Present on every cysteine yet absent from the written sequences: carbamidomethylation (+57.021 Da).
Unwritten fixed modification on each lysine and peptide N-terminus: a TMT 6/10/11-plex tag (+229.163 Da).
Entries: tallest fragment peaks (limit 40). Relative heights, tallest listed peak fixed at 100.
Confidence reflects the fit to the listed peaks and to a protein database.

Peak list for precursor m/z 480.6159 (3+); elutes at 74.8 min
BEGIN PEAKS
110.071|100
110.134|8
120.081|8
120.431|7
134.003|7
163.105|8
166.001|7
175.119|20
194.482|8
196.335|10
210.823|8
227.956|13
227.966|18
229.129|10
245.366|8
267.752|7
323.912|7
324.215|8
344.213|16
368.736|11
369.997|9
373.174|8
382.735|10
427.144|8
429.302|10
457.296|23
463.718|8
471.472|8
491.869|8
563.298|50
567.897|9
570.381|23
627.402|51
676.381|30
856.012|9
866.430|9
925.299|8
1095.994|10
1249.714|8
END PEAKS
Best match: NLLGHLMSVAR (very strong, 99%)
Chemical formula: C60[13C]4H111N18[15N]O16S
Calculated mass: 1438.8281 Da
Matched intensity: 58%
Residues the ladder does not order: M7-A10
Fragment ions:
175.119	y1
563.298	y5
676.381	y6
344.213	b1
457.296	b2
570.381	b3
627.402	b4
382.735	b5^2+
229.129	y2-17
429.302	a2
110.071	imm H

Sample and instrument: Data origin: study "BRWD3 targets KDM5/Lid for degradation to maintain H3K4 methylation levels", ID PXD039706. Species: Drosophila melanogaster. Conditions of this sample: material: embryos; time: 18-24 h after egg laying; extract: anti-HA immunoprecipitation; mixed conditions: BRWD3-HA IP and Oregon-R control IP, 3 replicates each. Proteolytic enzyme: trypsin. Spectra were recorded on Orbitrap Fusion using HCD fragmentation.